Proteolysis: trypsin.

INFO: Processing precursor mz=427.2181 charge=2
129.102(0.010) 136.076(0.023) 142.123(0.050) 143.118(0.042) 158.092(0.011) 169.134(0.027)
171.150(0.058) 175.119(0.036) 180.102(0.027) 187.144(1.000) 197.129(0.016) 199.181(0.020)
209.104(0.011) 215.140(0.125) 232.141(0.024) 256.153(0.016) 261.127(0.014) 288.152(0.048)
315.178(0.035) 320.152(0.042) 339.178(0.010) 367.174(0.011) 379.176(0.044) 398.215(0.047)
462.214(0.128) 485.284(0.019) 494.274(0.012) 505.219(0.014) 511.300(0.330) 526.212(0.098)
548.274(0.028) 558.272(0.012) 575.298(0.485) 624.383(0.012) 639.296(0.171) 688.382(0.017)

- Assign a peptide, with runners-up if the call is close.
  - TILM[+15.9949]M[+15.9949]GR (99%)

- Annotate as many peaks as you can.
  187.144 → a2
575.298 → y5-CH4SO
639.296 → y5
462.214 → y4-CH4SO
215.140 → b2
526.212 → y4
288.152 → y5-CH4SO²⁺
379.176 → y3
320.152 → y5²⁺
175.119 → y1
315.178 → y3-CH4SO
232.141 → y2
688.382 → y6-CH4SO
197.129 → b2-H2O
261.127 → int(LM[+15.9949])
158.092 → y1-NH3